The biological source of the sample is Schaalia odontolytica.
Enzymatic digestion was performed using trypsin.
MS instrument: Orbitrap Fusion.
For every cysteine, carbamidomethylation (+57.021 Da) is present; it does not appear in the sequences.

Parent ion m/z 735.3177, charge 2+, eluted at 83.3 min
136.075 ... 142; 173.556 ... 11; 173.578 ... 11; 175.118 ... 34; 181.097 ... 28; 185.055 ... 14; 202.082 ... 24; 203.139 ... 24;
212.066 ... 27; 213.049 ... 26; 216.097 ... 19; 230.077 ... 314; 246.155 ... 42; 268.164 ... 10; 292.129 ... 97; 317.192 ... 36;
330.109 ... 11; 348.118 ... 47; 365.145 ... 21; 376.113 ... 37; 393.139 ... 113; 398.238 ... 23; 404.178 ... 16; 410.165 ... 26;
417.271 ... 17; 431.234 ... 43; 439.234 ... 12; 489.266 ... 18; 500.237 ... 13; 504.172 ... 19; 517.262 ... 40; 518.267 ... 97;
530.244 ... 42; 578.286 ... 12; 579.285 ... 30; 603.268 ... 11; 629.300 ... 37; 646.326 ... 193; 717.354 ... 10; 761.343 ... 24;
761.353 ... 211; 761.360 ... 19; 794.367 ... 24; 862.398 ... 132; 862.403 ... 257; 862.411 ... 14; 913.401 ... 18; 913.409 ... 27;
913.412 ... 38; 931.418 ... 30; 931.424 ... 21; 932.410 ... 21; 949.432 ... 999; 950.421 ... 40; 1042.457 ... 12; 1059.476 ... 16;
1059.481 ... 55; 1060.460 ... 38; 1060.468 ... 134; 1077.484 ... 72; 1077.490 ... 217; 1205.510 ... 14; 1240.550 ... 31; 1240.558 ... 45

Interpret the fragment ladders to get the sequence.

At charge 2+, a precursor m/z of 735.3177 gives a neutral mass of 1468.621 Da.

y ions: C-terminus first, starting mass water plus a proton (19.018):
y1 175.118: +156.100 = R
y2 246.155: +71.037 = A
y3 317.192: +71.037 = A
y4 431.234: +114.042 = N
y5 518.267: +87.033 = S
y6 646.326: +128.059 = Q
y7 761.353: +115.027 = D
y8 862.403: +101.050 = T
y9 949.432: +87.029 = S
y10 1077.490: +128.058 = Q
y11 1240.558: +163.068 = Y
Mass difference, last y ion to MH+: 229.07 = possibly D + N

Starting from a proton (1.007), the b series reads from the N-terminus:
b2 230.077: +229.070 = possibly D + N
b3 393.139: +163.062 = Y

Reading, N- to C-terminus: <gap 229.070>YQSTDQSNAAR (unresolved stretches are given as masses).

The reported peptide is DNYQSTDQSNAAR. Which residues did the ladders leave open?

229.070 = DN (calculated 229.070)
Peptide mass: 1468.618 Da (calculated).

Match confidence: 0.99
Interpreted peaks: 136.075 -> Imm-Y, 175.118 -> y1, 202.082 -> a2, 212.066 -> b2-H2O, 213.049 -> b2-NH3, 216.097 -> internal-QS, 230.077 -> b2, 246.155 -> y2, 292.129 -> internal-YQ, 317.192 -> y3, 365.145 -> a3, 376.113 -> b3-NH3, 393.139 -> b3, 431.234 -> y4, 504.172 -> b4-NH3, 518.267 -> y5, 530.244 -> y10-H2O++, 629.300 -> y6-NH3, 646.326 -> y6, 761.353 -> y7, 862.403 -> y8, 931.424 -> y9-H2O, 932.410 -> y9-NH3, 949.432 -> y9, 1059.481 -> y10-H2O, 1060.468 -> y10-NH3, 1077.490 -> y10, 1240.558 -> y11